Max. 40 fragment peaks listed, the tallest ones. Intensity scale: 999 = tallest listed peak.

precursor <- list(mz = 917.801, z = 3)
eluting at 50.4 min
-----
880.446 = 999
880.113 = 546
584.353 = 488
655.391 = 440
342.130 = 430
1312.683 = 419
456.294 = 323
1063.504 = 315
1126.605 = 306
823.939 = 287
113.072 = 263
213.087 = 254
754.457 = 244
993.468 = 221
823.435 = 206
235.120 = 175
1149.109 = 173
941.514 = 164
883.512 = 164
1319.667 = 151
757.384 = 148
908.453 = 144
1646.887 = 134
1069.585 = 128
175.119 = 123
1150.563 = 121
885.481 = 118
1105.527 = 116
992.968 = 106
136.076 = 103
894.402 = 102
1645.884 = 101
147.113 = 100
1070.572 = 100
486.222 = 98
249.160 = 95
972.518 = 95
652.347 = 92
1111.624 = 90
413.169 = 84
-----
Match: [Acetyl]-APDEPQQAQVPHVWGWEVAGAPALR (probable)
Formula: C125H183N35O36; Calculated monoisotopic mass: 2750.3565 Da; Intensity explained: 62%; Source protein: Mitotic interactor and substrate of PLK1 (MISP, Q8IVT2); Protein's organism: Homo sapiens; Measured neutral mass: 2750.381 Da; Order not fixed by the main ion series: P2-E4, P5-Q7, A8-V10, P11-V13, W16-E17, G20-A21, P22-L24
Marked peaks: 175.119 y1, 342.130 int(PDE), 456.294 y4, 584.353 y6, 652.347 int(PQQAQV), 655.391 y7, 754.457 y8, 823.435 y15 2+, 823.939 y15 2+ isotope, 880.113 y24 3+, 880.446 y24 3+ isotope, 972.518 y18 2+, 1069.585 y10, 1126.605 y11, 1149.109 y21 2+, 1312.683 y12, 1319.667 y24 2+

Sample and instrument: Organism of origin: Homo sapiens. Protease: trypsin. Fragment ions were generated by HCD.